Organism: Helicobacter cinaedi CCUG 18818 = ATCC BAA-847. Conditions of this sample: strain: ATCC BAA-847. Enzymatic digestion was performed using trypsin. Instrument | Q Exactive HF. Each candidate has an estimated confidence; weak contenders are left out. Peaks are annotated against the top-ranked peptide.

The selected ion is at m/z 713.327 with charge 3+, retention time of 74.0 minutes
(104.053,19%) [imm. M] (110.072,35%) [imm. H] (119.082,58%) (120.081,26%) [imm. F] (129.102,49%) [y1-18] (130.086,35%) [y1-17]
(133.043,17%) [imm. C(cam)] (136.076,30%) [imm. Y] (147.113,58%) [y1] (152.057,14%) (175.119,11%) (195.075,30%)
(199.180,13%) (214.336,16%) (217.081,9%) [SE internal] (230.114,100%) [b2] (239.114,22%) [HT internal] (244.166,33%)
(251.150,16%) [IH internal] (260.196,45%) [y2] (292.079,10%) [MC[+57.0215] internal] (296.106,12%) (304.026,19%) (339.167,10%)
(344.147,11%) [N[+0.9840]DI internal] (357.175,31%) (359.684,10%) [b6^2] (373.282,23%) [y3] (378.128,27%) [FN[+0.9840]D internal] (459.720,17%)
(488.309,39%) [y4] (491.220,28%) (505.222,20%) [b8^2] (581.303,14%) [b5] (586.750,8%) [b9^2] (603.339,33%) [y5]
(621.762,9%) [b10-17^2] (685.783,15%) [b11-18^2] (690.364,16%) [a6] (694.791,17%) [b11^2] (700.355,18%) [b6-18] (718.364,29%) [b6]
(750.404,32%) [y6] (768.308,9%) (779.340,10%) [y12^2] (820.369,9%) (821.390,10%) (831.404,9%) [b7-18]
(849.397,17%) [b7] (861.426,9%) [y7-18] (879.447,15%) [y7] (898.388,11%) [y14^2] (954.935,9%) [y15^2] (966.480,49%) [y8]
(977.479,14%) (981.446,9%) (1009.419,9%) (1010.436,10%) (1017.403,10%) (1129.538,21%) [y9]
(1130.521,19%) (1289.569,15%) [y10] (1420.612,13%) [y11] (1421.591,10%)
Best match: TQIHTHMC[+57.0215]YSEFN[+0.9840]DIIK
Assignment confidence: 99%
PTMs: carbamidomethylation on C8 and deamidation on N13
Molecular formula: C93H140N24O30S2
Bond coverage: 14 of 16
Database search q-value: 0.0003
Source protein: 5-methyltetrahydropteroyltriglutamate--homocysteine S-methyltransferase (metE, A0AAI8QHW5)
Protein positions: 635-651
Protein's organism: Helicobacter cinaedi
Stretches of unproven order: T1-Q2, H4-T5